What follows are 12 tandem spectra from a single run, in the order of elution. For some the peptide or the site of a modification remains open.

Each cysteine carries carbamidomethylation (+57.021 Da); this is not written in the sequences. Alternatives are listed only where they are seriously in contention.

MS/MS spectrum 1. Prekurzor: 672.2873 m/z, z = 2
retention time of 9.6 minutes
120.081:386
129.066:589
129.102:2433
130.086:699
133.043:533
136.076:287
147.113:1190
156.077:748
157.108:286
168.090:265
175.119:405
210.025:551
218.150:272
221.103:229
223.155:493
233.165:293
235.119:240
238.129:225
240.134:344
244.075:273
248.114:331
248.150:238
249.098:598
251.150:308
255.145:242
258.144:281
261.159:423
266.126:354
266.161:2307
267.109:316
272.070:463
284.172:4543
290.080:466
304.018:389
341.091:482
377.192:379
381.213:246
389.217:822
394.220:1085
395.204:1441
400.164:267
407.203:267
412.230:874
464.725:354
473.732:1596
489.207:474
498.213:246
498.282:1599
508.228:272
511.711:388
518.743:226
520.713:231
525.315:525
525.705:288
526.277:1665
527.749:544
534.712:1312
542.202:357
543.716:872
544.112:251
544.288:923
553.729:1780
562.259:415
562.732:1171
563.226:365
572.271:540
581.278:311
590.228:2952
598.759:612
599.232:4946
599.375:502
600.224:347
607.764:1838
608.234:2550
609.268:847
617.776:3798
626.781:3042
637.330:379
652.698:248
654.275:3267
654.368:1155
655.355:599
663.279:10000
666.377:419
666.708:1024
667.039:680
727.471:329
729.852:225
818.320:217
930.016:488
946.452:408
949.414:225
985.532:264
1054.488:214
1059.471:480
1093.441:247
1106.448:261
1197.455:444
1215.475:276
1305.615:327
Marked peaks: y1 = 147.113, y5 = 599.375, y6 = 727.471, y8 = 1054.488, y8++ = 527.749, y9++ = 607.764, b2 = 290.080, b8++ = 534.712, b9 = 1197.455, b9++ = 599.232, y1-H2O = 129.102, y1-NH3 = 130.086, y2-H2O = 258.144, y8-H2O++ = 518.743, y9-H2O++ = 598.759, b2-H2O = 272.070, b8-H2O++ = 525.705, b9-H2O++ = 590.228, precursor-H2O++ = 663.279, immonium C(cam) = 133.043
Leading candidate: ECCEKPLLEK with a calcium ion in place of two protons (+37.947 Da) (unlocalised) 90%
Species: Homo sapiens

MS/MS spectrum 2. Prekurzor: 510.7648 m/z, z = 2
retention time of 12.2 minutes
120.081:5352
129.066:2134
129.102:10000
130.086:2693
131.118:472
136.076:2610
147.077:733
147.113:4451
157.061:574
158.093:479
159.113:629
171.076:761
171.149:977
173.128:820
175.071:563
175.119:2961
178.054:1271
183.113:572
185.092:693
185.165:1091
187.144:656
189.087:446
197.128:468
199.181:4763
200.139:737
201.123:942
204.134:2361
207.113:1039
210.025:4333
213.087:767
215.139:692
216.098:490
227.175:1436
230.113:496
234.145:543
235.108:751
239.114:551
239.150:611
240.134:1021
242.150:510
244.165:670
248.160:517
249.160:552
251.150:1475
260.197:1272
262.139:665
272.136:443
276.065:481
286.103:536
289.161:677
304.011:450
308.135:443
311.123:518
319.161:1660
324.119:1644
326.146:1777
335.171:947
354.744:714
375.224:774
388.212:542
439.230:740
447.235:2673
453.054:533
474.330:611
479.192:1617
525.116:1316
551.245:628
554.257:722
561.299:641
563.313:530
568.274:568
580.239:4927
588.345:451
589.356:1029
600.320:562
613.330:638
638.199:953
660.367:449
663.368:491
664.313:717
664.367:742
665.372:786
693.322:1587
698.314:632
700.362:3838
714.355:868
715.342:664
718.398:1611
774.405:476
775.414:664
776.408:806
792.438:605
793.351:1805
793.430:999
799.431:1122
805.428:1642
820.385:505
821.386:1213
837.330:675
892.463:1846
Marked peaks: y1 = 147.113, y2 = 260.197, y4 = 474.330, y5 = 589.356, y6 = 718.398, y7 = 805.428, y8 = 892.463, b2 = 129.066, b3 = 216.098, y1-H2O = 129.102, y1-NH3 = 130.086
Leading candidate: GASSEDTLLK 90%
Chemical formula: C42H73N11O18 | Species: Homo sapiens | Stretches of unproven order: G1-A2, T7-L8

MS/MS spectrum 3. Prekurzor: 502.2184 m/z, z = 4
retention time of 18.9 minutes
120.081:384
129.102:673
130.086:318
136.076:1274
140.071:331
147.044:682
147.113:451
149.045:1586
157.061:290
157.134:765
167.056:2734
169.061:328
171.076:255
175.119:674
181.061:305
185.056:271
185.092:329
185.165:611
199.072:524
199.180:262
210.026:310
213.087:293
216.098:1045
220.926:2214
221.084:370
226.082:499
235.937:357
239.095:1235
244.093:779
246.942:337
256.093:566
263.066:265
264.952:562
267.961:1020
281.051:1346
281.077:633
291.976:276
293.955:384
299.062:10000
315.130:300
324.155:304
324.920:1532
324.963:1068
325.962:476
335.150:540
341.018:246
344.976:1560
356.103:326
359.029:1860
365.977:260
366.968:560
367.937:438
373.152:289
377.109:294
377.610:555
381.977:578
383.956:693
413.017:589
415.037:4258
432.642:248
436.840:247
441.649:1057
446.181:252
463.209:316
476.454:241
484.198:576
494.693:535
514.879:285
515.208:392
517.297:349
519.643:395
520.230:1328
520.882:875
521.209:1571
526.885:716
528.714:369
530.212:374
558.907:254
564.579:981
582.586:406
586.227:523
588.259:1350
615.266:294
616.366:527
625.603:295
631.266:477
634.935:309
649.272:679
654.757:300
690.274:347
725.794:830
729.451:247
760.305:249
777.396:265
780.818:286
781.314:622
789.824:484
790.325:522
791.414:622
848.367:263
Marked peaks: y1 = 175.119, y2 = 335.150, y3 = 463.209, y4 = 520.230, y5 = 649.272, y7 = 848.367, y10++ = 586.227, y11++ = 654.757, y11+++ = 436.840, y12++ = 690.274, y13++ = 725.794, y13+++ = 484.198, y14++ = 789.824, y14+++ = 526.885, y15+++ = 564.579, y16+++ = 588.259, y17+++ = 631.266, b2 = 244.093, b3 = 315.130, b9++ = 494.693, b10++ = 530.212, b12++ = 615.266, y3-NH3 = 446.181, y6-NH3 = 760.305, y14-H2O++ = 780.818, y14-NH3++ = 781.314, b2-H2O = 226.082, b10-H2O++ = 521.209, a2 = 216.098, y14++ 13C = 790.325
Leading candidate: NEAIQAAHDAVAQEGQCR with a calcium ion in place of two protons (+37.947 Da); the site is not settled 90%
Species: Homo sapiens

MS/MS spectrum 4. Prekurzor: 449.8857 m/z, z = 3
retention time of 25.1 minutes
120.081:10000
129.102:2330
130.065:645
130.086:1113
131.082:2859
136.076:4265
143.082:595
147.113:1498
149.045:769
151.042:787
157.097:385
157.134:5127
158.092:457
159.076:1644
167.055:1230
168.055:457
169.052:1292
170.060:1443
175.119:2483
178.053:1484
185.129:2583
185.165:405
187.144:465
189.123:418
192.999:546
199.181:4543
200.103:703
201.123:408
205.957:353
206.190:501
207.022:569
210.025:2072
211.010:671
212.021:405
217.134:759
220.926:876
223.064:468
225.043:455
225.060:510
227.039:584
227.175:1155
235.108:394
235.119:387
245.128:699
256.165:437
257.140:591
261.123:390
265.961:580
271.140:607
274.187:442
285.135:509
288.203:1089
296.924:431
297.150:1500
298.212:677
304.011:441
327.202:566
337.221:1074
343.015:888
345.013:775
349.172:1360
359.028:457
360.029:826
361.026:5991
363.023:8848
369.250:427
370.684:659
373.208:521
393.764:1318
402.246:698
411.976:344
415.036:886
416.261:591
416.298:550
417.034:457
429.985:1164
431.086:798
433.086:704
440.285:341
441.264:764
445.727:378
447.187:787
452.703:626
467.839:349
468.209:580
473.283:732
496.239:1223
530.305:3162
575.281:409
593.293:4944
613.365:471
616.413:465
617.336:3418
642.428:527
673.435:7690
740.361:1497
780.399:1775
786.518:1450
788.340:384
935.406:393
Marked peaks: y1 = 147.113, y7 = 788.340, y8 = 935.406, y8++ = 468.209, b2 = 185.129, b3 = 298.212, y1-H2O = 129.102, y1-NH3 = 130.086, a2 = 157.134, immonium F = 120.081
Leading candidate: ALLDFEDKD[Dehydrated]GDK 10%; ALLDFED[Dehydrated]KDGDK 10%; ALLDFEDKDGD[Dehydrated]K 10%; ALLDFE[Dehydrated]DKDGDK 5%

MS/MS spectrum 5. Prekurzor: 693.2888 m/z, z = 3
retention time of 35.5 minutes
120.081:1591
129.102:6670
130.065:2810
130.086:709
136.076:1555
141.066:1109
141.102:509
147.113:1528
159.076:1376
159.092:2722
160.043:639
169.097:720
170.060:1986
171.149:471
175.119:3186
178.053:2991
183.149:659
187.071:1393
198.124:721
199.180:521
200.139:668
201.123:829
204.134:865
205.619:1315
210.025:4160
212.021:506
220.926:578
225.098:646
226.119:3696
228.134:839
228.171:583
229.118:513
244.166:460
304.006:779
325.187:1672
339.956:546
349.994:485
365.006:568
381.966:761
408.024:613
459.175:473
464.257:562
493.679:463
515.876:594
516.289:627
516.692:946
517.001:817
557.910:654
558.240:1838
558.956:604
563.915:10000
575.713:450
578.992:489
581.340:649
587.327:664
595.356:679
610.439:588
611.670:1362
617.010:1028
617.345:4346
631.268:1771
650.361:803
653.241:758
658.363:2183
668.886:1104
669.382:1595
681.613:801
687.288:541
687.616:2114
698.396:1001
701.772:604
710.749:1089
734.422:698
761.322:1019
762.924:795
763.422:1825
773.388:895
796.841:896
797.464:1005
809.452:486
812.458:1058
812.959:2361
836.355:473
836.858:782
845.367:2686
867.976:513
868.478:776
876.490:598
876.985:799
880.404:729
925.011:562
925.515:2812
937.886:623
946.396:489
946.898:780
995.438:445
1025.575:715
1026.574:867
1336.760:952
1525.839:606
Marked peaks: y1 = 175.119, y4 = 516.289, y5 = 587.327, y6 = 658.363, y12++ = 761.322, y13++ = 796.841, y14++ = 845.367, y16++ = 946.396, y16+++ = 631.268, b2 = 187.071, y14-H2O++ = 836.355, y14-NH3++ = 836.858, y16-NH3++ = 937.886, a2 = 159.076, precursor-H2O+++ = 687.288, precursor-NH3+++ = 687.616, immonium Y = 136.076, y16++ 13C = 946.898
Leading candidate: GESDPAYQQYQDAANNLR and a calcium ion in place of two protons (+37.947 Da), position not fixed by the fragments 40%

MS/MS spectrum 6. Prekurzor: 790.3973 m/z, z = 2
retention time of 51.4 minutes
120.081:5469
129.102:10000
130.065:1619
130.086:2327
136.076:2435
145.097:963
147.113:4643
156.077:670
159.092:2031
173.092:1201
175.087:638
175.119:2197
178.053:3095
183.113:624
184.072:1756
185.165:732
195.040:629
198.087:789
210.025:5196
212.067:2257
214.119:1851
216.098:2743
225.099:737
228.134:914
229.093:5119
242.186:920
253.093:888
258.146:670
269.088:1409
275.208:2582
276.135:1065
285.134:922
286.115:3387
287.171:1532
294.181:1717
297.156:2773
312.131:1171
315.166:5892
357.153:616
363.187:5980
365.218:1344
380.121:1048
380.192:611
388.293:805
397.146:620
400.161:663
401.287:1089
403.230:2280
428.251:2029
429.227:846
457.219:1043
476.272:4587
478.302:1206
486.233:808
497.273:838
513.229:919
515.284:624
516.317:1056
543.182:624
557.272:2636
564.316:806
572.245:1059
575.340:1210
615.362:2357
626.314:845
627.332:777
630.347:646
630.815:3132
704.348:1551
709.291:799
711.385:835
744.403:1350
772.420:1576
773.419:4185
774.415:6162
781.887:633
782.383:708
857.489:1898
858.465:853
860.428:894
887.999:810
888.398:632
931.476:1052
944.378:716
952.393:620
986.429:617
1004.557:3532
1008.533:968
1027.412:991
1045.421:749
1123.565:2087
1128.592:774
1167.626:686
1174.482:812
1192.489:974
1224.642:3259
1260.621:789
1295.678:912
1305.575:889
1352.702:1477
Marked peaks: y1 = 147.113, y2 = 275.208, y3 = 388.293, y8 = 1008.533, y9 = 1123.565, y10 = 1260.621, y10++ = 630.815, y11++ = 704.348, b2 = 173.092, b4 = 457.219, b5 = 572.245, b8 = 944.378, b9 = 1045.421, b10 = 1192.489, b11 = 1305.575, y1-H2O = 129.102, y1-NH3 = 130.086, b9-H2O = 1027.412, b10-H2O = 1174.482, a2 = 145.097, a4 = 429.227, immonium F = 120.081
Leading candidate: TAFHDNEETFLKK 99%
Chemical formula: C71H106N18O23 | Species: Homo sapiens | Stretches of unproven order: T1-A2, N6-E8

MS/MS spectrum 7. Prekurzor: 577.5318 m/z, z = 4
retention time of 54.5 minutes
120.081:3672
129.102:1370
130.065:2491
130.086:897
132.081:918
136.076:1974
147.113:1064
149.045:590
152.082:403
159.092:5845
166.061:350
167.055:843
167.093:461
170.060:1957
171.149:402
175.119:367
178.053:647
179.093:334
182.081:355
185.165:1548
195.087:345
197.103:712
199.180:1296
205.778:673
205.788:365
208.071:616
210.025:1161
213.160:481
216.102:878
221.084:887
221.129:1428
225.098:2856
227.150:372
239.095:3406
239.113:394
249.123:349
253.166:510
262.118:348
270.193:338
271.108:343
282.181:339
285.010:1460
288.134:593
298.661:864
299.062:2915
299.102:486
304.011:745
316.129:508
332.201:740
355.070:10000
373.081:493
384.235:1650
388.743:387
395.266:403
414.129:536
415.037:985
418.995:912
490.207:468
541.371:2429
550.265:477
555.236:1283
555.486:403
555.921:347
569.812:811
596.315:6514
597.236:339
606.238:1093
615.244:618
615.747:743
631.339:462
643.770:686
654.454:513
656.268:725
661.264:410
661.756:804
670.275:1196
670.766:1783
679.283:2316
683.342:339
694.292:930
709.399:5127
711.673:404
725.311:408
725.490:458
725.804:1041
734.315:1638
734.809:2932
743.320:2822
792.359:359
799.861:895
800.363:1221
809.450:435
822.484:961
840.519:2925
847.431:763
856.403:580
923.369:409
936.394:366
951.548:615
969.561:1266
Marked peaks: y1 = 147.113, y11++ = 643.770, y13++ = 743.320, y14++ = 799.861, y15++ = 856.403, b2 = 270.193, b3 = 384.235, b5 = 596.315, b5++ = 298.661, b6 = 709.399, b7 = 822.484, y1-H2O = 129.102, y1-NH3 = 130.086, y13-H2O++ = 734.315, y13-NH3++ = 734.809, b2-NH3 = 253.166, immonium F = 120.081, immonium Y = 136.076, y14++ 13C = 800.363
Leading candidate: LRNPDLIQAGYYSFGLANEK + a calcium ion in place of two protons (+37.947 Da) (site open) 40%

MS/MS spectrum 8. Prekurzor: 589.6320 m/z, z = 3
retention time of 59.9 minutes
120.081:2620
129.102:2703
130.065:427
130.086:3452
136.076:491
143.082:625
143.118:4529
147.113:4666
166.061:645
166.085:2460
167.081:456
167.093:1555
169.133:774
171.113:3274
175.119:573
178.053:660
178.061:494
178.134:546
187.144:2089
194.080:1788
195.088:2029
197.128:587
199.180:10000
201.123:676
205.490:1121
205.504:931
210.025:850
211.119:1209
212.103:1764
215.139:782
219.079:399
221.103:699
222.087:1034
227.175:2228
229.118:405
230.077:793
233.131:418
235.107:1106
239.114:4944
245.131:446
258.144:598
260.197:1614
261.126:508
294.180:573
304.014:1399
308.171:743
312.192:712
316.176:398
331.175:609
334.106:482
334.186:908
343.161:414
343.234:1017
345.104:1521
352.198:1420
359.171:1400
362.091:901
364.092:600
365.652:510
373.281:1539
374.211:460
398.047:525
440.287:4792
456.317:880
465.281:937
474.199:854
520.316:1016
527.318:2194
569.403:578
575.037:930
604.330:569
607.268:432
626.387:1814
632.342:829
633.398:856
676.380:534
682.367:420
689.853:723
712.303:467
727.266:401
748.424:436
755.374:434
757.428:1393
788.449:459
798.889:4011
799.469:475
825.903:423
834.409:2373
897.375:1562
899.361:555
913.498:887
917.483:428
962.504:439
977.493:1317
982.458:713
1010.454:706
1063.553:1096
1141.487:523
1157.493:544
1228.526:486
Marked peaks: nothing assigned
Leading candidate: unassigned

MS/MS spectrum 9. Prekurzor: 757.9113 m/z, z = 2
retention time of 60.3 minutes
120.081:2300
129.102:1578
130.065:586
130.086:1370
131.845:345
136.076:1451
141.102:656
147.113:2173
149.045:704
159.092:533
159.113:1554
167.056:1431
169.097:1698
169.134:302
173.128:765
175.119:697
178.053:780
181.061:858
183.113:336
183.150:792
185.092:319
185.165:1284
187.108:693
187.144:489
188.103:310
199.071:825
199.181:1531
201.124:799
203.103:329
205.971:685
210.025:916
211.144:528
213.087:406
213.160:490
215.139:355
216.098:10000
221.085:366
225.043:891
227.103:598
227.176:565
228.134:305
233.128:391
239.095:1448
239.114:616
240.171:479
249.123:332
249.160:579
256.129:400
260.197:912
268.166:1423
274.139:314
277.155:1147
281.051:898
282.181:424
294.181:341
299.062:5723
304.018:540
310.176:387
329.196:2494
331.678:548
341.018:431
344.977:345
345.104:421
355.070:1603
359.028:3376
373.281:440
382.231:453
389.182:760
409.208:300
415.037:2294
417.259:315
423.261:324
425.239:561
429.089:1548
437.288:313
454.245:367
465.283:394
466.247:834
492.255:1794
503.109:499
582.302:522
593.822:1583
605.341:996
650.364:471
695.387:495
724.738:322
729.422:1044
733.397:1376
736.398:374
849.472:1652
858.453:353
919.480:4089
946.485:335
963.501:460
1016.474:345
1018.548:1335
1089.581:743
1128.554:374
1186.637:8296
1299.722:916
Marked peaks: y1 = 175.119, y3 = 329.196, y4 = 492.255, y5 = 605.341, y6 = 733.397, y7 = 919.480, y8 = 1018.548, y9 = 1089.581, y10++ = 593.822, y11 = 1299.722, y11++ = 650.364, b2 = 216.098, b10 = 1186.637, b2-NH3 = 199.071, b4-NH3 = 409.208, a2 = 188.103, internal PAV = 268.166, internal LPA = 282.181, internal PAVW = 454.245, internal PAVWQ = 582.302, internal PAVWQL = 695.387, immonium Y = 136.076, immonium W = 159.092
Leading candidate: SQLPAVWQLYPGR 99%
Chemical formula: C71H107N19O18 | Species: Homo sapiens | Stretches of unproven order: S1-Q2, P11-G12

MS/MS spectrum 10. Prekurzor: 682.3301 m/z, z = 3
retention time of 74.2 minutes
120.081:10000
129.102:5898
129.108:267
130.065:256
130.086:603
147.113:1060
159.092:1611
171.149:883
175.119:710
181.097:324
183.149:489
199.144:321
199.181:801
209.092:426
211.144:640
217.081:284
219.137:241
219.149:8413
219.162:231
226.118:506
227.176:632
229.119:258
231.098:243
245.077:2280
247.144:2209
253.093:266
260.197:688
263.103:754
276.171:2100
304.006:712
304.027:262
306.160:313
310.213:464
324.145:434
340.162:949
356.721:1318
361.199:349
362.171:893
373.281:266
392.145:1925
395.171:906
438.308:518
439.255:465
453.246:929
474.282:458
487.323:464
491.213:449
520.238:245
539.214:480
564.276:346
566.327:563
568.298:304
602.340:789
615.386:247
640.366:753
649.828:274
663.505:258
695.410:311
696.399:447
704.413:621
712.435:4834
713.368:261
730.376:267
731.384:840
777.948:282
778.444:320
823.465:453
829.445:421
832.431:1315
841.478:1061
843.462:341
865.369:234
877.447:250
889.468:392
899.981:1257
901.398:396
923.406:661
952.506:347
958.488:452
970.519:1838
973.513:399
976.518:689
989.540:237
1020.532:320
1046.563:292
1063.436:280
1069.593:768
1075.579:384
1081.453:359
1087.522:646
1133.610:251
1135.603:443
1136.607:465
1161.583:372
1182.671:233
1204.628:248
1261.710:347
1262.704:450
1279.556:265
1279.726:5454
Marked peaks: y1 = 175.119, y2 = 361.199, y3 = 474.282, y4 = 602.340, y5 = 731.384, y6 = 832.431, y8 = 1046.563, y9 = 1161.583, y10++ = 649.828, y5-H2O = 713.368, b2-H2O = 209.092, b3-H2O = 395.171, b6-H2O = 865.369, b8-H2O = 1081.453, internal WFW = 520.238, immonium F = 120.081, immonium W = 159.092
Leading candidate: EPWFWHDTLTEQLWR selected as M+1 99%
Chemical formula: C98H130N24O25 | Species: Homo sapiens | Stretches of unproven order: E1-W5, T8-L9

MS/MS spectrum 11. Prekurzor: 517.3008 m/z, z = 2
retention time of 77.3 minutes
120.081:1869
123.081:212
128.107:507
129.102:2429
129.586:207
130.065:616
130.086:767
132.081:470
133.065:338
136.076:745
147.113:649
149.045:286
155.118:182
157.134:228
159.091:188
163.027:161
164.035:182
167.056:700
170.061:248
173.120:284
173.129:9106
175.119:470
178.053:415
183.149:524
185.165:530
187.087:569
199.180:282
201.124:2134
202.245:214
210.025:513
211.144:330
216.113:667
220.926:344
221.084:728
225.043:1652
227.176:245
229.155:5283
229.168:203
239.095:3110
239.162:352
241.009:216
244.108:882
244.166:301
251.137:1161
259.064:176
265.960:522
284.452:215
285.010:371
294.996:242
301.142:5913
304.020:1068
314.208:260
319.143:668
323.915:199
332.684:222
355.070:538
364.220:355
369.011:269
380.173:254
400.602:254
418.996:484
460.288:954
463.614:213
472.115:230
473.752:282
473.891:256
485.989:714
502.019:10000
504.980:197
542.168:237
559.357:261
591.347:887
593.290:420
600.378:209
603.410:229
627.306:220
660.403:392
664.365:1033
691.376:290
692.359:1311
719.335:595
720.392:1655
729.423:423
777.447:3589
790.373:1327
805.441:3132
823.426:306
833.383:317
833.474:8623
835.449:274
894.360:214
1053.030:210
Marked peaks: y2 = 229.155, y6 = 720.392, y7 = 833.474, b2 = 201.124, b3 = 314.208, b5 = 593.290, b6 = 692.359, b7 = 805.441, y2-H2O = 211.144, a2 = 173.129, a6 = 664.365, a7 = 777.447
Leading candidate: TVLEQVLPI, carrying a sodium ion in place of a proton (+21.982 Da) at an undetermined site 90%
Species: Homo sapiens

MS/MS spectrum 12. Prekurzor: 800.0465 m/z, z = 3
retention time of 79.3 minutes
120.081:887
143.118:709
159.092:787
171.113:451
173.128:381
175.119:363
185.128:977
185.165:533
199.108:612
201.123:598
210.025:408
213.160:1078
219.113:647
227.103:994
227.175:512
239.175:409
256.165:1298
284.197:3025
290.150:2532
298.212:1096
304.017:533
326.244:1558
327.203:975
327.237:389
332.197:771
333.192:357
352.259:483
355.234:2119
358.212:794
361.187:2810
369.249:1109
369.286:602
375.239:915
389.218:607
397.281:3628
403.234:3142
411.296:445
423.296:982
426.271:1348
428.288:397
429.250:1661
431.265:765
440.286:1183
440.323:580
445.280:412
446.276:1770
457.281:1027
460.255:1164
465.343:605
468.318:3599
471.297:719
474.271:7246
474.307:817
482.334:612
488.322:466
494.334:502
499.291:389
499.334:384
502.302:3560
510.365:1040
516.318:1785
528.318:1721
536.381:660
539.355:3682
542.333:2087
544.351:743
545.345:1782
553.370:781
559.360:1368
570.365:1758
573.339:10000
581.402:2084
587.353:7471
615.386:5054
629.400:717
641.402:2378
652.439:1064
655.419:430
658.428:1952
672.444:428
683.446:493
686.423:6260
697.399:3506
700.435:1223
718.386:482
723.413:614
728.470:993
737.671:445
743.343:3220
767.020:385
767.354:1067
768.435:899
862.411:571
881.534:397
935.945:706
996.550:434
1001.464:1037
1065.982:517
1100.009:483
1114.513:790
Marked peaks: y1 = 175.119, y7 = 723.413, y15++ = 862.411, y16++ = 935.945, y17++ = 1001.464, y18++ = 1065.982, y19++ = 1114.513, y19+++ = 743.343, y20+++ = 767.020, b2 = 171.113, a2 = 143.118, immonium F = 120.081
Leading candidate: VAPEMFFSPQVFEQPGPSIPR, carrying a calcium ion in place of two protons (+37.947 Da) at an undetermined site 25%

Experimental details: Derived from Homo sapiens. Experimental condition: material: oocyte (single cell); time: metaphase II; treatment: in vitro maturation. Proteins were subjected to digestion with trypsin. Instrument and fragmentation method: Q Exactive HF, HCD.